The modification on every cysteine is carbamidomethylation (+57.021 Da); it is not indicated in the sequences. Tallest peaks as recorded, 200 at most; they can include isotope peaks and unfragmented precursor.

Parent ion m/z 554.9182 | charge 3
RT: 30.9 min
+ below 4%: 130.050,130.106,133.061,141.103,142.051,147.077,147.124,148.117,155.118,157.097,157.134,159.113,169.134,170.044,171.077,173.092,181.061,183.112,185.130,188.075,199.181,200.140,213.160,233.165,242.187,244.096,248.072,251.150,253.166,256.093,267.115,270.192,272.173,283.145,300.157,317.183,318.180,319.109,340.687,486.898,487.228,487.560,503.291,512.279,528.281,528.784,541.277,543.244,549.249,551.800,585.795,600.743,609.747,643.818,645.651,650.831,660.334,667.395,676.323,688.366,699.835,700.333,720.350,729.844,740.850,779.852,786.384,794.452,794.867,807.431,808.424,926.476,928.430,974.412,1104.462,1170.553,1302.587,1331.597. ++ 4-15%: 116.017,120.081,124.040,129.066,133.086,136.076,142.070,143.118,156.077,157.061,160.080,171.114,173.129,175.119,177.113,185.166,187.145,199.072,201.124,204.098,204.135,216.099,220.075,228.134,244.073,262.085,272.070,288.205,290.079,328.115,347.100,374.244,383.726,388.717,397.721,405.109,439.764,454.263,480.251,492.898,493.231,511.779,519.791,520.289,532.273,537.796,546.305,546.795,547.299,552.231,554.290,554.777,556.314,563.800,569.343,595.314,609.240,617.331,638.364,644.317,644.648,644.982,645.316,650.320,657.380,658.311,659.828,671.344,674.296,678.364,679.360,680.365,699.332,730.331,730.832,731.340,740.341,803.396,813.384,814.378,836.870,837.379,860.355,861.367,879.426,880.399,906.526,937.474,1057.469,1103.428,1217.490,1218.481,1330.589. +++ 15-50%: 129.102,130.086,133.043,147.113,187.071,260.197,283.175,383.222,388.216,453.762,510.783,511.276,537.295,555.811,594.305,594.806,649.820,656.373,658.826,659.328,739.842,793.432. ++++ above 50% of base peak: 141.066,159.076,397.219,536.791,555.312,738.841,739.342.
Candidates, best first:
1) GECEDLRGENENLK 99%
Mods: only the fixed ones; Chemical formula: C65H107N21O28S; Calculated monoisotopic mass: 1661.7315 Da; Error: +0.8 ppm; Matched intensity: 49%; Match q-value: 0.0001; Protein match: Uncharacterized protein (GL50803_0010167, A8B3P4); Location: 160-173; Measured neutral mass: 1661.733 Da; Residues whose order the peaks leave open: G1-E2, G8-E9, N10-E11
Fragment annotation: y1 +K (147.11); y2 +L (260.20); y3 +N (374.24); y5 +NE (617.33); y7 +GE (803.40); y8(2+) +R (480.25); y9(2+) +L (536.79); y10(2+) +D (594.31); y11(2+) +E (658.83); y12(2+) +C (738.84); y12(3+) (492.90); b2 +GE (187.07); b3 +C (347.10); b7 (860.36); y1-18 (129.10); y1-17 (130.09); y2-18 (242.19); y5-18(2+) (300.16); y9-17(2+) (528.28); y10-17(2+) (585.80); y11-18(2+) (649.82); y12-17(2+) (730.33); a2 (159.08); a3 (319.11); NL-28 internal (200.14); NL internal (228.13); EC-28 internal (262.09); LR internal (270.19); EC-18 internal (272.07); EC internal (290.08); CED internal (405.11); immonium C(cam) (133.04); y1-18 13C (130.11); y1 13C (148.12); a2 13C (160.08); b2 13C (188.08); y12(3+) 13C (493.23); y9-17(2+) 13C (528.78); y9(2+) 13C (537.30); y9(2+) 13C2 (537.80); y10(2+) 13C (594.81); y11-18(2+) 13C (650.32); y11(2+) 13C (659.33); y11(2+) 13C2 (659.83); y11(2+) 13C3 (660.33); y12-17(2+) 13C (730.83); y12-17(2+) 13C2 (731.34); y12(2+) 13C (739.34); y12(2+) 13C2 (739.84); y12(2+) 13C3 (740.34)

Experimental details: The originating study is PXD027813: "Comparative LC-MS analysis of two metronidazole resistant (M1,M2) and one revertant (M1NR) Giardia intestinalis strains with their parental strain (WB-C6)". Species of origin: Giardia lamblia ATCC 50803. The sample: material: trophozoite cells; medium: TYI-S-33; strain: WB-C6; genotype: parental, metronidazole sensitive. Digestion: trypsin. Note that the data were acquired on Q Exactive Plus with HCD fragmentation.